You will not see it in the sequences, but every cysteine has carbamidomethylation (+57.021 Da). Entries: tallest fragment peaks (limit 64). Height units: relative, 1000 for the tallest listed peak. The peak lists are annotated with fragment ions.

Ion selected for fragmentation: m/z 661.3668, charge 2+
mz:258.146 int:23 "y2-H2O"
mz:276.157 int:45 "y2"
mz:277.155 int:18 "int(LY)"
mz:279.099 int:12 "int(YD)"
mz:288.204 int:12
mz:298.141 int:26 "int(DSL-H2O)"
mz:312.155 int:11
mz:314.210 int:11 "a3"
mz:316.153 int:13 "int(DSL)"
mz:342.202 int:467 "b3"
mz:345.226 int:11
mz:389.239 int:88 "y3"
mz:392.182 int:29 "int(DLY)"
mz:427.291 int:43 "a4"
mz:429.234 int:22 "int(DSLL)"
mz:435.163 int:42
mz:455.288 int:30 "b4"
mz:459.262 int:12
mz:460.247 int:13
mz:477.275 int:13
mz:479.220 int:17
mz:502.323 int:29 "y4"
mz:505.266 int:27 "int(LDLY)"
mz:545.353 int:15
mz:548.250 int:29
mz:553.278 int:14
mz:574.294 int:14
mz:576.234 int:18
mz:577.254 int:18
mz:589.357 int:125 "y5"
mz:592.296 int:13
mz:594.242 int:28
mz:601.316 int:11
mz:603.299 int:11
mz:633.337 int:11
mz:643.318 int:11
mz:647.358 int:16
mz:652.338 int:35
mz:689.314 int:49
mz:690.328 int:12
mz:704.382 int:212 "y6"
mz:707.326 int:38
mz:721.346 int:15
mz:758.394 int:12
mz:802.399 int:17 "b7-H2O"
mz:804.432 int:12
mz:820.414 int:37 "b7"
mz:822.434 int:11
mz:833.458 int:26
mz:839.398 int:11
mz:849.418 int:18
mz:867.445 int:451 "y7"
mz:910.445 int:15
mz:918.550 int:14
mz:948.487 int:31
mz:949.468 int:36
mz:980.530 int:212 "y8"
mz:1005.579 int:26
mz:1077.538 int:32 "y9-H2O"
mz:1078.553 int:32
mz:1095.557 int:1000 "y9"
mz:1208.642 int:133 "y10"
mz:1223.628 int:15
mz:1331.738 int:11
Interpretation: LLDLYDSLLEK [0.99]
Modifications: none
Molecular formula: C61H100N12O20
Calculated mass: 1320.7177 Da
Error: +1.0 ppm
Intensity explained: 80%
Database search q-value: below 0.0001
From protein: Glycosyl transferase, group 1 (MXAN_2992, Q1D822)
Protein positions: 340-350

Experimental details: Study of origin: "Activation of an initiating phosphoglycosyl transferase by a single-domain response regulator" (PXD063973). This sample is of Myxococcus xanthus DK 1622 origin. The study asks how the phosphorylated single-domain response regulator EpsW activates exopolysaccharide biosynthesis in Myxococcus xanthus. It compares whole-cell proteomes of an epsW deletion mutant and wild type, and uses MiniTurbo proximity labelling (mTurbo-EpsW versus an sfGFP-mTurbo control) in wild type, difE and difD difG mutant backgrounds to find EpsW interaction partners. The sample: strain: DK1622 background; material: cells. The digestion used trypsin. Spectra from Orbitrap Exploris 480, fragmentation method HCD.